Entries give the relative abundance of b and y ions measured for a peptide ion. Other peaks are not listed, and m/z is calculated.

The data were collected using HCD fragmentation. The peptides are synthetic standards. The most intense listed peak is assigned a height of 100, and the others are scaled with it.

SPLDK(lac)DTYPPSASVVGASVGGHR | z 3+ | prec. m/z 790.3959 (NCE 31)
740.380 ... 100 = y8
175.119 ... 86 = y1
992.457 ... 74 = b8
839.448 ... 65 = y9
689.365 ... 50 = y15(2+)
426.221 ... 23 = y4
413.203 ... 23 = b4
640.839 ... 20 = y14(2+)
613.319 ... 17 = b5
185.092 ... 16 = b2
612.321 ... 15 = y6
683.358 ... 14 = y7
369.199 ... 13 = y3
1089.510 ... 11 = b9
938.517 ... 11 = y10
829.394 ... 10 = b7
545.259 ... 10 = b9(2+)
525.289 ... 9 = y5
1377.723 ... 8 = y15
1183.618 ... 7 = y13
370.694 ... 6 = y8(2+)
298.176 ... 6 = b3
1280.671 ... 5 = y14
770.897 ... 4 = y16(2+)
1431.664 ... 3 = b13
1000.994 ... 3 = b20(2+)
1029.505 ... 3 = b21(2+)
972.483 ... 3 = b19(2+)
1025.549 ... 2 = y11
879.433 ... 2 = b17(2+)
1540.787 ... 2 = y16
513.278 ... 2 = y11(2+)
312.178 ... 1 = y2
821.421 ... 1 = y17(2+)
415.201 ... 1 = b7(2+)
306.664 ... 1 = y6(2+)
1096.586 ... 1 = y12
1036.506 ... 1 = y20(2+)

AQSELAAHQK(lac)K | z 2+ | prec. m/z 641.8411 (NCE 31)
200.103 ... 100 = b2
1083.579 ... 89 = y9
754.421 ... 56 = y6
683.383 ... 40 = y5
612.346 ... 39 = y4
867.505 ... 39 = y7
542.293 ... 27 = y9(2+)
347.229 ... 22 = y2
287.135 ... 21 = b3
475.287 ... 21 = y3
147.113 ... 20 = y1
996.547 ... 20 = y8
416.178 ... 11 = b4
606.323 ... 8 = y10(2+)
434.256 ... 7 = y7(2+)
1136.569 ... 5 = b10
529.262 ... 5 = b5
808.395 ... 4 = b8
936.453 ... 4 = b9
377.714 ... 4 = y6(2+)
342.195 ... 3 = y5(2+)
498.777 ... 3 = y8(2+)
600.299 ... 2 = b6
671.336 ... 2 = b7
568.788 ... 1 = b10(2+)
1211.638 ... 1 = y10

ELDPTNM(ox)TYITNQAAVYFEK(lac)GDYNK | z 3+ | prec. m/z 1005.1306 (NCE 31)
1235.558 ... 100 = y9
1072.495 ... 86 = y8
596.267 ... 62 = y5
1081.451 ... 40 = b9
796.384 ... 34 = y6
925.426 ... 33 = y7
1334.626 ... 32 = y10
1194.535 ... 32 = b10
1405.663 ... 29 = y11
147.113 ... 28 = y1
618.283 ... 23 = y9(2+)
539.246 ... 22 = y4
424.219 ... 20 = y3
261.156 ... 20 = y2
358.161 ... 19 = b3
1476.701 ... 16 = y12
817.340 ... 15 = b7
243.134 ... 14 = b2
536.751 ... 11 = y8(2+)
556.261 ... 10 = b5
1295.582 ... 8 = b11
1295.586 ... 8 = b22(2+)
670.304 ... 6 = b6
918.387 ... 5 = b8
1328.615 ... 5 = y22(2+)
463.217 ... 5 = y7(2+)
1608.721 ... 3 = b14
398.695 ... 3 = y6(2+)
1048.502 ... 3 = y17(2+)
802.883 ... 2 = y13(2+)
1718.802 ... 2 = y14
667.817 ... 2 = y10(2+)
455.214 ... 2 = b4
910.429 ... 2 = y15(2+)
966.971 ... 1 = y16(2+)
1280.089 ... 1 = y21(2+)
1409.625 ... 1 = b12
1778.827 ... 1 = b16
1537.684 ... 1 = b13
131.081 ... 1 = y2(2+)
859.905 ... 1 = y14(2+)
1679.758 ... 1 = b15
270.127 ... 1 = y4(2+)
1604.759 ... 1 = y13